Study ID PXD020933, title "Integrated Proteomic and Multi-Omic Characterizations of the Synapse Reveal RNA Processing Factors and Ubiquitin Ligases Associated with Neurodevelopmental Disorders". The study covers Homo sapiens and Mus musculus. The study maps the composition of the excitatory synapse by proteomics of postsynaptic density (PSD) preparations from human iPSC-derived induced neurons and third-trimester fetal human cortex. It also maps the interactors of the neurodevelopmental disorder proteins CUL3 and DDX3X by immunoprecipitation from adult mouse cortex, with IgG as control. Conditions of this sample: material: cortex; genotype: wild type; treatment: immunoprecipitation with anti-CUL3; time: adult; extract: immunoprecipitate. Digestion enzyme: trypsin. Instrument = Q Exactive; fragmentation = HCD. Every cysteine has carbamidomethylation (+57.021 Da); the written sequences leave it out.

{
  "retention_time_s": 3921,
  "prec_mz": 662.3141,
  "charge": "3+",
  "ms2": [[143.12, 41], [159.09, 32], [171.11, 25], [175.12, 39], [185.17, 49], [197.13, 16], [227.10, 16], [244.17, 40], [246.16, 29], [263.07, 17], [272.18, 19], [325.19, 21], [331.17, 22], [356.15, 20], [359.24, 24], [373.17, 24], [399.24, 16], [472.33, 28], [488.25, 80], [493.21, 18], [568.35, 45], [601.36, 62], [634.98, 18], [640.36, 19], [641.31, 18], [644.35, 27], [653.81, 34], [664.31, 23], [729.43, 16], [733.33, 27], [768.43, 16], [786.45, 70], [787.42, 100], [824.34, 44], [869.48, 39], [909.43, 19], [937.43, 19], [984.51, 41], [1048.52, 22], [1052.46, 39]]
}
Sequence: ADRFSSCIDM[+15.9949]GQELLAR
ID confidence: 99%
Molecular formula: C81H133N25O29S2
Precursor mass error: +3.1 ppm
Matched intensity: 39%
Cleavages seen: 11 of 16
Organism: Mus musculus
Order not fixed by the main ion series: A1-S6
Ions assigned:
  175.12 y1
  246.16 y2
  359.24 y3
  472.33 y4
  601.36 y5
  664.31 b6
  729.43 y6
  768.43 y7-H2O
  786.45 y7
  824.34 b7
  909.43 a8
  937.43 b8
  984.51 y9-CH4SO
  1048.52 y9
  1052.46 b9